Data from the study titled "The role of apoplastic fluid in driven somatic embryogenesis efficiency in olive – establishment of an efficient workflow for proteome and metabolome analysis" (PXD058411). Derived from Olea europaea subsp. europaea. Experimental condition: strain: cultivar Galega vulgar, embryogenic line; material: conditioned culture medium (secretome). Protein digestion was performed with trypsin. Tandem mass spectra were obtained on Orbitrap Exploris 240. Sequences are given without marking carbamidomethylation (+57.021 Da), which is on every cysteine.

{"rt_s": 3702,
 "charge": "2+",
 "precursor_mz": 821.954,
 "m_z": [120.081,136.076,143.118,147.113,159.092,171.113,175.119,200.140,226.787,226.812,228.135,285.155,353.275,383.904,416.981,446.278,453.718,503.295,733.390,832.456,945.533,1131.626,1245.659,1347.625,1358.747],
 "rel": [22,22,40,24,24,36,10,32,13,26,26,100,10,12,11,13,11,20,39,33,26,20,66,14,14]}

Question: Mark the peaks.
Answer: [(285.155, "b3+"), (1245.659, "y11+"), (143.118, "a2+"), (733.390, "y6+"), (171.113, "b2+"), (832.456, "y7+"), (200.140, "NL-CO internal"), (945.533, "y8+"), (228.135, "NL internal"), (159.092, "W immonium"), (147.113, "y1+"), (503.295, "y4+"), (1131.626, "y9+"), (1358.747, "y12+"), (446.278, "y3+")]

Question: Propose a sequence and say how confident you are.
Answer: AVNLGGWLVTEGWIK [0.99]

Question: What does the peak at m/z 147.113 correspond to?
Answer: The ion observed at m/z 147.113 is y1+. It represents the last residue (K), charge 1+.

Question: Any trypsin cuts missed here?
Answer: There are none.

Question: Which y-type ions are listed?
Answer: y1, y3, y4, y6, y7, y8, y9, y11 and y12.